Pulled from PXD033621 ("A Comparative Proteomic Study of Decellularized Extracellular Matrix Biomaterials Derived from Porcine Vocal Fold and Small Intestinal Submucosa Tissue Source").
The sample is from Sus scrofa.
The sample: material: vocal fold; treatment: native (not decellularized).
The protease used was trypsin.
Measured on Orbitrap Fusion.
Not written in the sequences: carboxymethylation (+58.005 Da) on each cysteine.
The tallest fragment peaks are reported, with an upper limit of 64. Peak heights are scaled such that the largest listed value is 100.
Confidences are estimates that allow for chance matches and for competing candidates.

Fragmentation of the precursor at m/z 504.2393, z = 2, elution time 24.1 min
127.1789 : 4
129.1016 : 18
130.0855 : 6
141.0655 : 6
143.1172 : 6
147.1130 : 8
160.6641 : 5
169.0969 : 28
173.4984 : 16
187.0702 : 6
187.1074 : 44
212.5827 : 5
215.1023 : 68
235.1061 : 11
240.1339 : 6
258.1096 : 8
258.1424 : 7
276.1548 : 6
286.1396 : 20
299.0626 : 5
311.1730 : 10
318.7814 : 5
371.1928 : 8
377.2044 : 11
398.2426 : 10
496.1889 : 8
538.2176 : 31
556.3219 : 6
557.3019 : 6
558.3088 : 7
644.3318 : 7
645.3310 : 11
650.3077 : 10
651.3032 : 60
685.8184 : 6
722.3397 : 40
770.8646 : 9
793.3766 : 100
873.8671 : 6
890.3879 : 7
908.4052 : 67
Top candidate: VDAALCTEK, probability 99%
Cleavages seen: 8 of 8
Observed mass: 1006.464 Da
Ions assigned: 129.1016 [y1-H2O+], 130.0855 [y1-NH3+], 147.1130 [y1+], 187.0702 [int. DA], 187.1074 [a2+], 215.1023 [b2+], 258.1096 [int. DAA], 258.1424 [a3+], 276.1548 [y2+], 286.1396 [b3+], 371.1928 [int. DAAL], 377.2044 [y3+], 538.2176 [y4+], 651.3032 [y5+], 722.3397 [y6+], 793.3766 [y7+], 890.3879 [y8-H2O+], 908.4052 [y8+]